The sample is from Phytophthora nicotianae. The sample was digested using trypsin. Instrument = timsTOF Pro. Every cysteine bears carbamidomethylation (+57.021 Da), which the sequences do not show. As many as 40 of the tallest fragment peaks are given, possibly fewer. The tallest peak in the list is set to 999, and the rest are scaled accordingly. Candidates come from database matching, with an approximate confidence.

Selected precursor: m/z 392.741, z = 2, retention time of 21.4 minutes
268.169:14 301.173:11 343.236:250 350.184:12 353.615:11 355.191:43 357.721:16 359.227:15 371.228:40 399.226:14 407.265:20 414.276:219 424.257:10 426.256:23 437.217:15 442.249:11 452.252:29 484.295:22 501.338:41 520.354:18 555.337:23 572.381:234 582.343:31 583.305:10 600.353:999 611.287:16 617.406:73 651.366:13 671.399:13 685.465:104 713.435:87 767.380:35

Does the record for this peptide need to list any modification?
No reportable modification.

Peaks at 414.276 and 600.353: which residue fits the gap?
The residue mass of tryptophan (W) is 186.079, which matches the gap of 186.077.

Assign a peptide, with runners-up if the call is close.
ALWAPVK [near certain]

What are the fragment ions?
600.353	y5
343.236	y3
414.276	y4
713.435	y6
268.169	internal-APV
442.249	b4

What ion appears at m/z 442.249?
That's b4 at m/z 442.249, in other words the first 4 residues (ALWA), charge 1+.

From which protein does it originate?
CS domain-containing protein (L916_04620, W2JFK6), residues 6 to 12; number of other genes with the same peptide: 1.

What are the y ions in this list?
y3, y4, y5 and y6.

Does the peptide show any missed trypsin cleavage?
There are none.